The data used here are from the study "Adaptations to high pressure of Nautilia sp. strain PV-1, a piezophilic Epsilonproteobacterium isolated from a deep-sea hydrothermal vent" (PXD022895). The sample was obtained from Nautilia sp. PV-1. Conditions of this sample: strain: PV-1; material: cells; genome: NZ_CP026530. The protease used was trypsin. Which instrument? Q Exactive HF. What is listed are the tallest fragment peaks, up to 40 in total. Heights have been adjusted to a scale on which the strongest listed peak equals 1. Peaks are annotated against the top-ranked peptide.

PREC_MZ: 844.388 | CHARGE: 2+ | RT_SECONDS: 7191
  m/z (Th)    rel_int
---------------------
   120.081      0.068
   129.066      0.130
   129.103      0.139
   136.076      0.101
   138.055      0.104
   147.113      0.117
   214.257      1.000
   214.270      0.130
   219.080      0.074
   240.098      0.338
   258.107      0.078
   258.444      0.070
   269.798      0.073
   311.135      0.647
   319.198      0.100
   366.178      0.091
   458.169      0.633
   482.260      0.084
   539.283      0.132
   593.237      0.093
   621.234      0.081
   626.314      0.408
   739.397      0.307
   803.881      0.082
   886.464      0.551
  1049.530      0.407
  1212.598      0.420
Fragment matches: y1 +K (147.11) | y3 +TA (319.20) | y4 +Y (482.26) | y5 +G (539.28) | y6 +S (626.31) | y7 +L (739.40) | y8 +F (886.46) | y9 +Y (1049.53) | y10 +Y (1212.60) | b2 +EQ (258.11) | y1-H2O (129.10) | b2-H2O (240.10) | b3-H2O (311.14) | b4-H2O (458.17) | b5-H2O (621.23) | int. AM(+15.99) (219.08) | F immonium (120.08) | Y immonium (136.08)
Suggested sequence: EQAM(+15.99)YYFLSGYTAK
Reliability: confident
Alternative assignments: none found
Modified residues: oxidation on M4
Backbone bonds with an ion: 10 of 13
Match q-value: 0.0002
From protein: Phosphoenolpyruvate carboxykinase (ATP) (pckA, B9L7B9)
Protein positions: 358-371
Observed mass: 1686.761 Da
Order taken from the database: E1-Q2, A3-M4, T12-A13